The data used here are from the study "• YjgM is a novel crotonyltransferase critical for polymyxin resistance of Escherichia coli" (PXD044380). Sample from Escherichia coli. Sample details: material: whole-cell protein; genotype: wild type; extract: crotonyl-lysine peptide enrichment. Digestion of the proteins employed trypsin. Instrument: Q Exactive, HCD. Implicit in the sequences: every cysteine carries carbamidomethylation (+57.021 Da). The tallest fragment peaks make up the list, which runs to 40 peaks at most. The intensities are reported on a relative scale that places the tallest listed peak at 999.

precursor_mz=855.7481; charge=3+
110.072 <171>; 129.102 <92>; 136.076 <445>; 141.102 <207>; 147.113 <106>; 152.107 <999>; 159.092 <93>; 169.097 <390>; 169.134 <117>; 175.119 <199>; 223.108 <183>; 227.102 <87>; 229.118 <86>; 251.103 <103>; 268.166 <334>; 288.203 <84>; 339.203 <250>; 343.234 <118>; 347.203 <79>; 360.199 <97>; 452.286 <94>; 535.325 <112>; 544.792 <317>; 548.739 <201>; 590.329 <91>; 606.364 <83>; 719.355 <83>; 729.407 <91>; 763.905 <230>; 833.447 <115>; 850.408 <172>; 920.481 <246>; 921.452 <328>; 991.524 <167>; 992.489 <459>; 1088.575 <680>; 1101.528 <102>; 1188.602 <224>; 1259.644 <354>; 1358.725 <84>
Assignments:
- y9, 1088.575
- imm Y, 136.076
- y9++, 544.792
- y7, 920.481
- b10-H2O++, 548.739
- y1, 175.119
- a2, 223.108
- imm H, 110.072
- y8, 991.524
- y6, 833.447
- b2, 251.103
- y2, 288.203
Shortlist:
  YSPELDSHGQYSLPASGK[Crotonyl]YELR [highly likely, 90%]
Modifications: crotonylation on K18 | Error: +1.6 ppm | Explained intensity: 34% | Bonds covered: 7 of 21 | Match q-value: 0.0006